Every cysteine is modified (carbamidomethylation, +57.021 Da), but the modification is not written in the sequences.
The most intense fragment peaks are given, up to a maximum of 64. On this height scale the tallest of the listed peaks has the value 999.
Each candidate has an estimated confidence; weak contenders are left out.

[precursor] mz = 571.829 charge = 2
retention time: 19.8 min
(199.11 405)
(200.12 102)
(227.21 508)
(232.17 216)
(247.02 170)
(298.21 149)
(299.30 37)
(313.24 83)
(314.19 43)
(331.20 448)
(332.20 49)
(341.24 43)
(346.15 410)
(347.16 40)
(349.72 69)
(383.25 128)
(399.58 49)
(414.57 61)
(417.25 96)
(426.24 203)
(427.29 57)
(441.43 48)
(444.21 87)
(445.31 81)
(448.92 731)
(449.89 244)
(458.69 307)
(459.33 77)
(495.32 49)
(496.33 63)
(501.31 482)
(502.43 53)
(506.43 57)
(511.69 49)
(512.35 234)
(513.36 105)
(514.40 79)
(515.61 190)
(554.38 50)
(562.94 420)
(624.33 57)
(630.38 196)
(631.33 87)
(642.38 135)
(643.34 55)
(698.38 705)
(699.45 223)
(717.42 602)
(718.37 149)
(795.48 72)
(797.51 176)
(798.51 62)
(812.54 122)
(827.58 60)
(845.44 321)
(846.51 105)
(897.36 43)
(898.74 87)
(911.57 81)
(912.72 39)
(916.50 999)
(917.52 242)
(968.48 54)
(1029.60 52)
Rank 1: ILAQSEGIVGR
Confidence: near certain, 99%
Could also be: -
Modifications: none
Share of listed intensity explained: 63%
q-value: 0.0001
Protein: Uncharacterized protein (Tb11.01.3500, Q383B7)
Protein positions: 104-114
Neutral mass: 1141.643 Da
Residues whose order the peaks leave open: none
Ion assignments:
232.17 y2
331.20 y3
444.21 y4
501.31 y5
630.38 y6
717.42 y7
845.44 y8
916.50 y9
458.69 y9²⁺
1029.60 y10
515.61 y10²⁺
227.21 b2
298.21 b3
426.24 b4
513.36 b5
642.38 b6
812.54 b8
911.57 b9
968.48 b10
313.24 y3-H2O
827.58 y8-H2O
495.32 b5-H2O
496.33 b5-NH3
624.33 b6-H2O
795.48 b8-NH3
199.11 a2
562.94 p-H2O²⁺
502.43 y5 M+1
631.33 y6 M+1
643.34 b6 M+1
718.37 y7 M+1
846.51 y8 M+1
912.72 b9 M+1
917.52 y9 M+1

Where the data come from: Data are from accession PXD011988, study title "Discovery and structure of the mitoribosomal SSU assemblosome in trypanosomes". The sample originates from Trypanosoma brucei brucei TREU927. Sample conditions: strain: TREU927; material: affinity-purified mitoribosomal small subunit assembly intermediate. Digestion enzyme: trypsin. The mass spectrometer was LTQ Orbitrap Elite. Fragment masses are of low resolution, good to about 0.5 m/z.